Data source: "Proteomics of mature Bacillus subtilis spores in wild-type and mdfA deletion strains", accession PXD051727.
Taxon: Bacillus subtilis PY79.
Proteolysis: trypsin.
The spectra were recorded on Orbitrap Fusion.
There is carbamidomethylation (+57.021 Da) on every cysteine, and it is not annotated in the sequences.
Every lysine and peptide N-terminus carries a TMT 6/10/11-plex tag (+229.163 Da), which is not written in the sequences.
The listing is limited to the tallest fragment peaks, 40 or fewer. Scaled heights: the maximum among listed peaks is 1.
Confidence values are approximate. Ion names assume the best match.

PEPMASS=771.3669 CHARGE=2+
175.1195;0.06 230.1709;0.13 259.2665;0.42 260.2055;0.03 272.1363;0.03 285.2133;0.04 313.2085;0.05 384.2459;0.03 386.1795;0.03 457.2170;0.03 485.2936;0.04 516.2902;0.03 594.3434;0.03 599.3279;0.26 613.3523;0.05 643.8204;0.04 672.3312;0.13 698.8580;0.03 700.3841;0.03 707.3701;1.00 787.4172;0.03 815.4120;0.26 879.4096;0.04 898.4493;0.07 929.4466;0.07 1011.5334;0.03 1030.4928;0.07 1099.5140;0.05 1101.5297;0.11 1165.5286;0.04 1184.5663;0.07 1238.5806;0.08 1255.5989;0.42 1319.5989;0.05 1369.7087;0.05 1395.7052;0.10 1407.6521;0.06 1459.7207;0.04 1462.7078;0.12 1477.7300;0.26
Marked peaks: y1 (175.1195), tag ion (230.1709), y2-17 (272.1363), b2-64 (384.2459), y3-17 (386.1795), b3-64 (485.2936), y4 (516.2902), y5-64 (599.3279), b4-64 (613.3523), b5-64 (700.3841), b6-64 (815.4120), b6 (879.4096), y8-64 (929.4466), y9-64 (1030.4928), y10-64 (1101.5297), y10 (1165.5286)
Suggested sequence: M(+15.99)ATQSDM(+15.99)LNNR
Estimated confidence: highly likely, 90%
PTMs: oxidation on M1 and oxidation on M7
Molecular formula: C57[13C]4H105N18[15N]O23S2
Mass error: +1.0 ppm
Bond coverage: 4 of 10
Protein match: Uncharacterized protein YrzQ (yrzQ, C0H461)
Protein's organism: Bacillus subtilis